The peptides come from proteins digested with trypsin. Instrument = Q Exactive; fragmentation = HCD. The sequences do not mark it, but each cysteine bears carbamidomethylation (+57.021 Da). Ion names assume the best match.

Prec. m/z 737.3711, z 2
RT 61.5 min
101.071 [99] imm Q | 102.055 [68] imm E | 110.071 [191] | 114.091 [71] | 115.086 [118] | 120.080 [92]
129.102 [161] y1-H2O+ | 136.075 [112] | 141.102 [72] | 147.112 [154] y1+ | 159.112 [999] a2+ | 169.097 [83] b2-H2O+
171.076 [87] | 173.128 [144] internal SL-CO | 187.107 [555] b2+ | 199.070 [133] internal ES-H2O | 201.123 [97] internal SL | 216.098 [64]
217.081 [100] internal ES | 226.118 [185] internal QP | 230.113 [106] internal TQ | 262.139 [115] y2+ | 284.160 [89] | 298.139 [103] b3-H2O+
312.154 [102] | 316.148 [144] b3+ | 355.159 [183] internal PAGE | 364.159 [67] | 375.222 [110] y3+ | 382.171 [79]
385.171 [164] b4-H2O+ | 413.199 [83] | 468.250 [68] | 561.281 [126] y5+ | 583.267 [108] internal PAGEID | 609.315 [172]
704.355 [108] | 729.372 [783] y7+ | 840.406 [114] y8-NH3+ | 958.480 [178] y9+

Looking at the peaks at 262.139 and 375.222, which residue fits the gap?
Gap: 113.083 | Match: leucine or isoleucine (L/I) | Residue mass: 113.084

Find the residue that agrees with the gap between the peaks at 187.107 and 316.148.
The spacing of 129.041 matches glutamate (E), whose residue mass is 129.043.

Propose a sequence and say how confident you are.
SVESLTQPAGEIDK (near certain, 99%)